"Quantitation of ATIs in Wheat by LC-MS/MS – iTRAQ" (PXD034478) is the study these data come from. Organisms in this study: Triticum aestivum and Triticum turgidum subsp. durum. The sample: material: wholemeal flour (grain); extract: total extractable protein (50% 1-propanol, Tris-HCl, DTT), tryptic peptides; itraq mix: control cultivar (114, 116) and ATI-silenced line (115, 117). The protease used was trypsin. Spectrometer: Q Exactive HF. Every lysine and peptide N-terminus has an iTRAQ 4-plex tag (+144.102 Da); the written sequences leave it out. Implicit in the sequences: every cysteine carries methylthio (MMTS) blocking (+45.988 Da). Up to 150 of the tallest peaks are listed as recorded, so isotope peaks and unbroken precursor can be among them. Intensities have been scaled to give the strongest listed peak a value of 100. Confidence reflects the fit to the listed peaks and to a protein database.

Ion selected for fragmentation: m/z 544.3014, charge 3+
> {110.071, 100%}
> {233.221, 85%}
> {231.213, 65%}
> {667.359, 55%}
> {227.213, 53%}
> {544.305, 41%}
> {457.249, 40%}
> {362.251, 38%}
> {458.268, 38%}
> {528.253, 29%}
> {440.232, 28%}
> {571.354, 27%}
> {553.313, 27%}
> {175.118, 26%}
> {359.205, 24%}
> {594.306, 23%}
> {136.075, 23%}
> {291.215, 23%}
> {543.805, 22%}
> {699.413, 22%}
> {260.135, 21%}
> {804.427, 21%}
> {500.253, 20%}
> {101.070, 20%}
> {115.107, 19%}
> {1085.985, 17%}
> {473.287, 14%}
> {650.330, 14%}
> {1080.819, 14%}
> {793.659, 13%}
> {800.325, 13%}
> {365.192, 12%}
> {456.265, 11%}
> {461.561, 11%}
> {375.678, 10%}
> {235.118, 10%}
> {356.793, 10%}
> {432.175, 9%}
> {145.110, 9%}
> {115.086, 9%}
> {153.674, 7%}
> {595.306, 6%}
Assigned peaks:
mz,ion
175.118,y1 +R
440.232,y4 +AHG
553.313,y5 +I
667.359,y6 +N
804.427,y7 +H
260.135,b1 +D
359.205,b2 +V
458.268,b3 +V
571.354,b4 +L
699.413,b5 +Q
650.330,y6-NH3
365.192,HNI internal
101.070,Imm-Q
110.071,Imm-H
145.110,whole tag
115.107,reporter
Call: DVVLQQHNIAHGR - 50%; else DVVLQQHNLAHGR - 50%
Measured neutral mass: 1629.882 Da